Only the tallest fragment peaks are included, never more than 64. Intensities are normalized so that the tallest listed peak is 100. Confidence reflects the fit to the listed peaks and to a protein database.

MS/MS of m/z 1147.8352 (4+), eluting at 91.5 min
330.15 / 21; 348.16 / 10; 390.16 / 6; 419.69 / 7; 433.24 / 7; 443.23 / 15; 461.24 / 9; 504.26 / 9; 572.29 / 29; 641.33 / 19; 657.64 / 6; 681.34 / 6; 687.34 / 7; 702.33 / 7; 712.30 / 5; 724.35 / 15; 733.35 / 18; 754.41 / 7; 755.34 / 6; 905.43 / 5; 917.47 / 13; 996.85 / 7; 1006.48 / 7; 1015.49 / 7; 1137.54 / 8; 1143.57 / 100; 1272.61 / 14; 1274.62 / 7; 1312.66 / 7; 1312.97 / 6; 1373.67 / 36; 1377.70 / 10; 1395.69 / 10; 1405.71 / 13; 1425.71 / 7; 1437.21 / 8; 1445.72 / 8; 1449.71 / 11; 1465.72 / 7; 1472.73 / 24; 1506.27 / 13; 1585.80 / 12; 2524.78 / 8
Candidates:
1) YPSIPWTEYINTILSPNAQLKDDETIIVTEPEYIHDLEK	good
Chemical formula: C210H319N47O68 | Error: +3.7 ppm | Backbone bonds with an ion: 15 of 38 | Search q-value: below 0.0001 | Precursor neutral mass: 4587.312 Da | Residues the ladder does not order: Y1-S3, P5-Y9, I10-T12, I13-S15, P16-T25, P31-E32, D36-K39
Ions assigned:
330.15 / 21 [b3-H2O+]; 348.16 / 10 [b3+]; 390.16 / 6 [int(PEY)]; 419.69 / 7 [?]; 433.24 / 7 [a4+]; 443.23 / 15 [b4-H2O+]; 461.24 / 9 [b4+]; 504.26 / 9 [y4+]; 572.29 / 29 [y9++]; 641.33 / 19 [y5+]; 657.64 / 6 [?]; 681.34 / 6 [?]; 687.34 / 7 [y11++]; 702.33 / 7 [?]; 712.30 / 5 [?]; 724.35 / 15 [?]; 733.35 / 18 [?]; 754.41 / 7 [y6+]; 755.34 / 6 [int(PEYIHD)]; 905.43 / 5 [?]; 917.47 / 13 [y7+]; 996.85 / 7 [?]; 1006.48 / 7 [?]; 1015.49 / 7 [?]; 1137.54 / 8 [b9+]; 1143.57 / 100 [y9+]; 1272.61 / 14 [y10+]; 1274.62 / 7 [?]; 1312.66 / 7 [?]; 1312.97 / 6 [?]; 1373.67 / 36 [y11+]; 1377.70 / 10 [?]; 1395.69 / 10 [?]; 1405.71 / 13 [y24++]; 1425.71 / 7 [?]; 1437.21 / 8 [b25-NH3++]; 1445.72 / 8 [b25++]; 1449.71 / 11 [?]; 1465.72 / 7 [b12+]; 1472.73 / 24 [y12+]; 1506.27 / 13 [?]; 1585.80 / 12 [y13+]; 2524.78 / 8 [?]

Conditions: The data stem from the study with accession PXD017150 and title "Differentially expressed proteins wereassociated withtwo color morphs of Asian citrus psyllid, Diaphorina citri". Sample origin: Diaphorina citri. The digesting enzyme was trypsin. Source instrument: Q Exactive.